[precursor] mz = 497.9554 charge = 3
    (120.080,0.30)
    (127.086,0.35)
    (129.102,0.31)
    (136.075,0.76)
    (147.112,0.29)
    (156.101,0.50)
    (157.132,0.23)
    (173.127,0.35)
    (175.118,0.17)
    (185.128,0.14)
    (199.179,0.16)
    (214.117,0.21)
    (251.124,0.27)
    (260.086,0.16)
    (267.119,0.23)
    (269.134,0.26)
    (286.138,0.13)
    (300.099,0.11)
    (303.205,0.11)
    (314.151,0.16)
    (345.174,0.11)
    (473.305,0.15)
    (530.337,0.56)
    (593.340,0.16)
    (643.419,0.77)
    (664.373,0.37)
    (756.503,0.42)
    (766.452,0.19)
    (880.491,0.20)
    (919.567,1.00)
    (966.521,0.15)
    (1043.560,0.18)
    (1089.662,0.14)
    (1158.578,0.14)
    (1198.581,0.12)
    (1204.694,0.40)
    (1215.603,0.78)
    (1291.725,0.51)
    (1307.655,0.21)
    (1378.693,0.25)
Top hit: K(+72.02)SDGIYIINLKR
Confidence in the match: moderate, 75%
Alternative assignments: none of these (very low, 25%)
Fragment matches:
    (120.080,0.30) unknown
    (127.086,0.35) unknown
    (129.102,0.31) unknown
    (136.075,0.76) Imm-Y
    (147.112,0.29) unknown
    (156.101,0.50) unknown
    (157.132,0.23) unknown
    (173.127,0.35) a1
    (175.118,0.17) y1
    (185.128,0.14) unknown
    (199.179,0.16) unknown
    (214.117,0.21) unknown
    (251.124,0.27) unknown
    (260.086,0.16) internal SDG
    (267.119,0.23) unknown
    (269.134,0.26) unknown
    (286.138,0.13) internal DGI
    (300.099,0.11) unknown
    (303.205,0.11) unknown
    (314.151,0.16) unknown
    (345.174,0.11) unknown
    (473.305,0.15) unknown
    (530.337,0.56) y4
    (593.340,0.16) unknown
    (643.419,0.77) y5
    (664.373,0.37) unknown
    (756.503,0.42) y6
    (766.452,0.19) unknown
    (880.491,0.20) unknown
    (919.567,1.00) y7
    (966.521,0.15) unknown
    (1043.560,0.18) unknown
    (1089.662,0.14) y9
    (1158.578,0.14) unknown
    (1198.581,0.12) unknown
    (1204.694,0.40) y10
    (1215.603,0.78) unknown
    (1291.725,0.51) y11
    (1307.655,0.21) unknown
    (1378.693,0.25) unknown

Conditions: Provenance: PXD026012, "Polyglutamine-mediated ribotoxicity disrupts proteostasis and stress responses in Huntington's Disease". Species in the dataset: Homo sapiens and Mus musculus. The study asks how polyglutamine-expanded huntingtin disrupts translation, leading to ribosome pausing, collisions and eIF5A depletion in Huntington's disease models. Proteomics was done on isolated polysomes, including RNase-digested polysomes, and on detergent-resistant aggregate fractions from HD mouse brain and cultured cells. Sample conditions: method: HCD, Orbitrap MS/MS peak list (MaxQuant). Peptides were produced with trypsin as the protease. Charge deconvolution was applied to those fragments whose charge was readable.